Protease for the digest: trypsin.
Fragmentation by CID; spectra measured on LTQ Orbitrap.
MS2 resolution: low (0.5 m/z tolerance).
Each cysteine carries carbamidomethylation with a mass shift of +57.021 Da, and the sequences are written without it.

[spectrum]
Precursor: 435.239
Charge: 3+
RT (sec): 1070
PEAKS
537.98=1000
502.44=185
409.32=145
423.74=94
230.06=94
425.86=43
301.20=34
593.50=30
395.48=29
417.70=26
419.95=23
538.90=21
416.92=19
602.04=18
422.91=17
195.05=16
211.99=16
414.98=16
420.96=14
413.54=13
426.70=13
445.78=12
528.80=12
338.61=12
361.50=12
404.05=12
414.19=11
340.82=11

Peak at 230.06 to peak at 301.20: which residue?
Measured gap 71.14 versus residue mass 71.04: a match to alanine (A).

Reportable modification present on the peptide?
No.

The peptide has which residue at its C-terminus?
Arginine, i.e. R.

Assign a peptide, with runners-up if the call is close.
TQAITISNDKGR
Reliability: firm

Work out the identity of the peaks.
b2 230.06, b3 301.20, y7²⁺ 395.48, y9²⁺ 502.44, y10²⁺ 537.98